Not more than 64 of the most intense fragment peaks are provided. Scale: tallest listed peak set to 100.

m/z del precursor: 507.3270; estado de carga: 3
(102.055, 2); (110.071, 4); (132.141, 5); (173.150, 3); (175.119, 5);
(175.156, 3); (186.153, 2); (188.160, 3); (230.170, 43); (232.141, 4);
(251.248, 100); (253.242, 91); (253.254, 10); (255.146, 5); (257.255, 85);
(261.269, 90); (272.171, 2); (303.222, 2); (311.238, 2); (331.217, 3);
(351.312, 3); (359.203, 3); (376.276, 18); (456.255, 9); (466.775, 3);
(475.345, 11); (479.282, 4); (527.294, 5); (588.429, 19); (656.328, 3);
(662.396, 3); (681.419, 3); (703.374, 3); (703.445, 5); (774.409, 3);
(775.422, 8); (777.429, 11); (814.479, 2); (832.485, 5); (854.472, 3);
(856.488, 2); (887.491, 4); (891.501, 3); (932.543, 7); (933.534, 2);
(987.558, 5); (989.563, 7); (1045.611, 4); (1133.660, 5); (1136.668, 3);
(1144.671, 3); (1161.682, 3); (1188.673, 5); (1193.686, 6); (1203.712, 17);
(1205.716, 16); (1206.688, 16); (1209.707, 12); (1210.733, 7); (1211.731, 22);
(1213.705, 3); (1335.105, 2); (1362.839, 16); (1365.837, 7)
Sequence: (+229.16)-TK(+229.16)EDLVK(+229.16) (prob. 0.90)
Modifications: a TMT 6/10/11-plex tag on the N-terminus, a TMT 6/10/11-plex tag on K2 and a TMT 6/10/11-plex tag on K7 | Formula: C60[13C]12H125N12[15N]3O19 | Monoisotopic mass: 1518.9590 Da | Error: +0.1 ppm | Share of listed intensity explained: 16% | Cleavages seen: 6 of 6 | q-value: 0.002
Interpreted peaks:
(102.055, 2) "imm(E)"; (110.071, 4) "unassigned"; (132.141, 5) "unassigned"; (173.150, 3) "unassigned"; (175.119, 5) "unassigned";
(175.156, 3) "unassigned"; (186.153, 2) "unassigned"; (188.160, 3) "unassigned"; (230.170, 43) "intact tag"; (232.141, 4) "unassigned";
(251.248, 100) "unassigned"; (253.242, 91) "unassigned"; (253.254, 10) "unassigned"; (255.146, 5) "unassigned"; (257.255, 85) "unassigned";
(261.269, 90) "unassigned"; (272.171, 2) "unassigned"; (303.222, 2) "a1"; (311.238, 2) "unassigned"; (331.217, 3) "b1";
(351.312, 3) "unassigned"; (359.203, 3) "unassigned"; (376.276, 18) "y1"; (456.255, 9) "unassigned"; (466.775, 3) "b4++";
(475.345, 11) "y2"; (479.282, 4) "unassigned"; (527.294, 5) "unassigned"; (588.429, 19) "y3"; (656.328, 3) "unassigned";
(662.396, 3) "unassigned"; (681.419, 3) "unassigned"; (703.374, 3) "unassigned"; (703.445, 5) "y4"; (774.409, 3) "unassigned";
(775.422, 8) "unassigned"; (777.429, 11) "unassigned"; (814.479, 2) "y5-H2O"; (832.485, 5) "y5"; (854.472, 3) "unassigned";
(856.488, 2) "unassigned"; (887.491, 4) "unassigned"; (891.501, 3) "unassigned"; (932.543, 7) "b4"; (933.534, 2) "unassigned";
(987.558, 5) "unassigned"; (989.563, 7) "unassigned"; (1045.611, 4) "b5"; (1133.660, 5) "unassigned"; (1136.668, 3) "unassigned";
(1144.671, 3) "unassigned"; (1161.682, 3) "unassigned"; (1188.673, 5) "unassigned"; (1193.686, 6) "unassigned"; (1203.712, 17) "unassigned";
(1205.716, 16) "unassigned"; (1206.688, 16) "unassigned"; (1209.707, 12) "unassigned"; (1210.733, 7) "unassigned"; (1211.731, 22) "unassigned";
(1213.705, 3) "unassigned"; (1335.105, 2) "unassigned"; (1362.839, 16) "unassigned"; (1365.837, 7) "unassigned"

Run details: The sample material stems from Mytilus galloprovincialis. Gill proteins extracted in urea/thiourea/CHAPS, pooled (4 gills), acetone-precipitated, reduced, alkylated, trypsin-digested, TMT6plex-labelled, high-pH reversed-phase fractionated (8 fractions); nanoLC-MS/MS on an LTQ Orbitrap Elite. Sample details: run type: fraction series; material: gills; mixed conditions: control, solvent control (acetone) and TDCPP 10 µg/L at 7 and 28 days; extract: high pH reversed-phase peptide fraction; fraction: fraction 5. Digestion: trypsin. Acquisition instrument: LTQ Orbitrap Elite.